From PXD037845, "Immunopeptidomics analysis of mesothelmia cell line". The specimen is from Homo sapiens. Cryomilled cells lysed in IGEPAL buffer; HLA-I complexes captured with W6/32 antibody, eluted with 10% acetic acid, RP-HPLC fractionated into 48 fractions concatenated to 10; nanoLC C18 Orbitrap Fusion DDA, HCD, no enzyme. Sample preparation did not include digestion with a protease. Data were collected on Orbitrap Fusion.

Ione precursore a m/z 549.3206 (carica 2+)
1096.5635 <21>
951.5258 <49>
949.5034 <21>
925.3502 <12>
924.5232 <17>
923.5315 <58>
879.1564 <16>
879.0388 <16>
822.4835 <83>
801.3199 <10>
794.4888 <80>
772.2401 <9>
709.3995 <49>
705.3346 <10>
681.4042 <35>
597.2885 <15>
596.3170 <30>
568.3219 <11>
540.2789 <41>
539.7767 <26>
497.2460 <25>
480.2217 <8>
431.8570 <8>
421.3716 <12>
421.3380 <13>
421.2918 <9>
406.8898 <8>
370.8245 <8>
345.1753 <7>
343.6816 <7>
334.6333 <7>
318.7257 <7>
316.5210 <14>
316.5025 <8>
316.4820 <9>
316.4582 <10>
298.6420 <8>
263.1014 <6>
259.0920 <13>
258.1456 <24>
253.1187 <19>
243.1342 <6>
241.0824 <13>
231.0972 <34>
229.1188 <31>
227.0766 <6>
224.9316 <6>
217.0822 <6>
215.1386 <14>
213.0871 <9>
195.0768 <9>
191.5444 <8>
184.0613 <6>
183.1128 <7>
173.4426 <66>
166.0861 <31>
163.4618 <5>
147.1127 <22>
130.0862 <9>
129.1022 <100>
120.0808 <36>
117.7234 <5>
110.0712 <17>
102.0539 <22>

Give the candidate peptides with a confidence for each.
(pyro)-QTQRVLLEK
Conf.: 99%

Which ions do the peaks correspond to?
147.1127	y1 +K
213.0871	b2 +(pyro)-QT
497.2460	b4 +QR
596.3170	b5 +V
709.3995	b6 +L
822.4835	b7 +L
951.5258	b8 +E
129.1022	y1-18
130.0862	y1-17
258.1456	y2-18
195.0768	b2-18
480.2217	b4-17
568.3219	a5
681.4042	a6
794.4888	a7
923.5315	a8
102.0539	E immonium

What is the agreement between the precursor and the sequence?
+2.4 ppm, based on a calculated m/z of 549.3193.